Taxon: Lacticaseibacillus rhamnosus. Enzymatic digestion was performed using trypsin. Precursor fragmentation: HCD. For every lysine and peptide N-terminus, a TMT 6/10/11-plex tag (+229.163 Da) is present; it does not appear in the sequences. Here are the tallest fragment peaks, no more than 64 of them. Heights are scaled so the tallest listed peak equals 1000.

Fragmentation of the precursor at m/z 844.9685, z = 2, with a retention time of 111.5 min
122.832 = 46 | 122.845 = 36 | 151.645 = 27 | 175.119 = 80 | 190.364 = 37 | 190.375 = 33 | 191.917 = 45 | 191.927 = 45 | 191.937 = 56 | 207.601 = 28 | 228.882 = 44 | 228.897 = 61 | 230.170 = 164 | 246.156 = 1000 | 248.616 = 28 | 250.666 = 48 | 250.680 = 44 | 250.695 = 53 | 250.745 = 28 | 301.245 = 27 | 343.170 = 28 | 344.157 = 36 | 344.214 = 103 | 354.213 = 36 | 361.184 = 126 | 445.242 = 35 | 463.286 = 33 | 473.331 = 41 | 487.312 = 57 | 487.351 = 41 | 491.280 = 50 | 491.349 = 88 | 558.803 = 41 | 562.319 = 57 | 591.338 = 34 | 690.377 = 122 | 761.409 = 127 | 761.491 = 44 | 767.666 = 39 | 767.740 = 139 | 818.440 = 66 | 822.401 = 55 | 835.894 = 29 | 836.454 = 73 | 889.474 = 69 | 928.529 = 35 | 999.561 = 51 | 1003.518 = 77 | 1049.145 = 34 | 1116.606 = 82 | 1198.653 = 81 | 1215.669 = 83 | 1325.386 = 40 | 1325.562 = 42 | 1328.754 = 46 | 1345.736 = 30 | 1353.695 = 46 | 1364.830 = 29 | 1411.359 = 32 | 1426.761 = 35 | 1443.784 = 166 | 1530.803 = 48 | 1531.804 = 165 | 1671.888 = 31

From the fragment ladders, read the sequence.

The precursor at m/z 844.9685 with charge 2+ has a neutral mass of 1687.922 Da.

y series, reading in from the C-terminus, initial value water plus a proton (19.018):
y1 175.119: +156.101 = R
y2 246.156: +71.037 = A
y3 361.184: +115.028 = tentatively D
y? 928.529: +567.345 = a gap that this step does not resolve
y? 999.561: +71.032 = A
y? 1198.653: +199.092 = perhaps A + Q (order unknown)
y? 1345.736: +147.083 = F
Delta mass, final y ion to intact peptide (MH+): 343.19 = N with the terminal +229.16

Here is the b series, read from the N-terminus and starting from a proton (1.007):
b1 344.214: +343.207 = N with the terminal +229.16
b2 491.280: +147.066 = F
b3 562.319: +71.039 = A
b4 690.377: +128.058 = Q
b5 761.409: +71.032 = A
b6 818.440: +57.031 = G
b7 889.474: +71.034 = A
b8 1003.518: +114.044 = N
b9 1116.606: +113.088 = L/I
b10 1215.669: +99.063 = V
b11 1328.754: +113.085 = L/I
b12 1443.784: +115.030 = tentatively D
Remaining mass between the last b ion and MH+ - H2O: 227.14 = perhaps A + R, or L/I + N, or Q + V (order unknown)

The steps fix NFAQAGANLVL(115.030 Da)AR, where a mass stands for residues that they leave open. L = Leu or Ile.

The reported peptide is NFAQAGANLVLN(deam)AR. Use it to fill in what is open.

- N(deam): calculated 115.027, observed 115.030
Total: 1687.921 Da calculated, 1687.922 Da from the precursor.

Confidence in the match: 0.99
Peaks accounted for:
175.119: y1
230.170: cleaved tag
246.156: y2
343.170: y3-H2O
344.157: y3-NH3
344.214: b1
361.184: y3
463.286: a2
491.280: b2
562.319: b3
690.377: b4
761.409: b5
818.440: b6
836.454: parent-NH3²⁺
889.474: b7
928.529: y9
999.561: y10
1003.518: b8
1116.606: b9
1198.653: y12
1215.669: b10
1328.754: b11
1345.736: y13
1426.761: b12-NH3
1443.784: b12